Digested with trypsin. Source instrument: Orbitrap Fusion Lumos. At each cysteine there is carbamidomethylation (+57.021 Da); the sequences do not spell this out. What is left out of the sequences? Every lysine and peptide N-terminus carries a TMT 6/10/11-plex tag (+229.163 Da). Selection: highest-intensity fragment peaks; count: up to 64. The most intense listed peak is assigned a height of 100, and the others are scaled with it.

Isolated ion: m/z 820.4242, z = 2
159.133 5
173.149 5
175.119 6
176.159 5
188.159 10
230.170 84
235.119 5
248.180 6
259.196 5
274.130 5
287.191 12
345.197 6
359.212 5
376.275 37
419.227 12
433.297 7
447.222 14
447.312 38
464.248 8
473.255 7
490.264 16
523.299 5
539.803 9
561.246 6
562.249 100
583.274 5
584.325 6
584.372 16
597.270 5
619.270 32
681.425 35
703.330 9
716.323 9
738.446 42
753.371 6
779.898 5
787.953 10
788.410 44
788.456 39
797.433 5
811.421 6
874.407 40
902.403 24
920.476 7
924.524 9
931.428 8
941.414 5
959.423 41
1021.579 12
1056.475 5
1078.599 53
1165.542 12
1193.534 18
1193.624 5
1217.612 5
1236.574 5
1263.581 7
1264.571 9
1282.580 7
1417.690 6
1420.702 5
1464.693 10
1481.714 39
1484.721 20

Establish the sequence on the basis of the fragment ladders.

Precursor record: m/z 820.4242 | charge 2+ | neutral mass 1638.834 Da.

y-ion ladder, read starting at the C-terminus, from H2O plus a proton (19.018):
y1 376.275: +357.257 = K(+229.16)
y2 447.312: +71.037 = A
y3 584.372: +137.060 = H
y4 681.425: +97.053 = P
y5 738.446: +57.021 = G
y6 924.524: +186.078 = W
y7 1021.579: +97.055 = P
y8 1078.599: +57.020 = G
y9 1193.624: +115.025 = D
From the last y ion up to MH+: 446.22 = a gap that may be C(+57.02) + G, after taking off the terminal +229.16 (this step gives no order)

b ladder, read from the N-terminal end, beginning with a proton (1.007):
b1 287.191: +286.184 = G with the terminal +229.16
b2 447.222: +160.031 = C(+57.02)
b3 562.249: +115.027 = D
b4 619.270: +57.021 = G
b5 716.323: +97.053 = P
b6 902.403: +186.080 = W
b7 959.423: +57.020 = G
b8 1056.475: +97.052 = P
b9 1193.534: +137.059 = H
b10 1264.571: +71.037 = A
Going from the last b ion to the whole peptide (MH+ minus water): 357.26 = K(+229.16)

Matched peptide: GCDGPWGPHAK. Calculated mass: 1638.834 Da.

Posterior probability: 99%
Ions assigned:
mz,ion
230.170,tag ion
235.119,int(PH)
259.196,a1+
287.191,b1+
376.275,y1+
419.227,a2+
447.222,b2+
447.312,y2+
539.803,y8++
562.249,b3+
584.372,y3+
597.270,b9++
619.270,b4+
681.425,y4+
716.323,b5+
738.446,y5+
811.421,parent-H2O++
874.407,a6+
902.403,b6+
924.524,y6+
931.428,a7+
941.414,b7-H2O+
959.423,b7+
1021.579,y7+
1056.475,b8+
1078.599,y8+
1165.542,a9+
1193.534,b9+
1193.624,y9+
1236.574,a10+
1264.571,b10+